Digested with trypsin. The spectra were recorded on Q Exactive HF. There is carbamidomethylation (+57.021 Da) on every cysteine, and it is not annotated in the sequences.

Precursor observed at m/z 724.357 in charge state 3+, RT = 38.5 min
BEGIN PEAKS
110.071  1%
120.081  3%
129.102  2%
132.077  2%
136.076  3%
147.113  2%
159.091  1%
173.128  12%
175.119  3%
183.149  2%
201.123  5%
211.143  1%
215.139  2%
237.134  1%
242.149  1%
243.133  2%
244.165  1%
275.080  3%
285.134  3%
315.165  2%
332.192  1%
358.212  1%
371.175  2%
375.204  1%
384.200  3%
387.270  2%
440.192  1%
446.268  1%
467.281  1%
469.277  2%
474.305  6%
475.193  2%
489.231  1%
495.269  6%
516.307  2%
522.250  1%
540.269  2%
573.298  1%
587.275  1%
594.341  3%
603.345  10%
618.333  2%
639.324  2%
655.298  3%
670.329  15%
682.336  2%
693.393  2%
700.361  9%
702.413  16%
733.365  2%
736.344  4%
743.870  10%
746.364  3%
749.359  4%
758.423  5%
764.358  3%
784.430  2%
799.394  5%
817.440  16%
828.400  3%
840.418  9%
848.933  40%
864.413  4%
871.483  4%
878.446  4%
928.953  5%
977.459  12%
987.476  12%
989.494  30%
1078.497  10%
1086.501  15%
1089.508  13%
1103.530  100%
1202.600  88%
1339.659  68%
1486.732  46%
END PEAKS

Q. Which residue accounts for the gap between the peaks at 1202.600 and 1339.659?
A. The gap amounts to 137.059; the matching residue is histidine (H) at residue mass 137.059.

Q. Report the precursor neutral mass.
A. Mass (neutral) 2170.049 Da, computed as (m/z − 1.00728) × 3.

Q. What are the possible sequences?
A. SLNCPIFHVNGDDVESVIR
Confidence in the match: very high

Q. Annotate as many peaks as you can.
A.
m/z 110.07: imm. H
m/z 120.08: imm. F
m/z 173.13: a2
m/z 175.12: y1
m/z 183.15: PI-CO internal
m/z 201.12: b2
m/z 211.14: PI internal
m/z 237.13: HV internal
m/z 275.08: NC internal
m/z 285.13: FH internal
m/z 315.17: b3
m/z 358.21: PIF internal
m/z 371.18: CPI internal
m/z 384.20: FHV internal
m/z 387.27: y3
m/z 474.31: y4
m/z 475.19: b4
m/z 495.27: PIFH internal
m/z 594.34: PIFHV internal
m/z 603.35: y5
m/z 670.33: y12++
m/z 702.41: y6
m/z 743.87: y13++
m/z 817.44: y7
m/z 840.42: y15-NH3++
m/z 848.93: y15++
m/z 928.95: y16++
m/z 977.46: y17-NH3++
m/z 989.49: y9
m/z 1086.50: y10-NH3
m/z 1103.53: y10
m/z 1202.60: y11
m/z 1339.66: y12
m/z 1486.73: y13

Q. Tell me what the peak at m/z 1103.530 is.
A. m/z 1103.530 is labelled y10, which refers to the last 10 residues (NGDDVESVIR), charge 1+.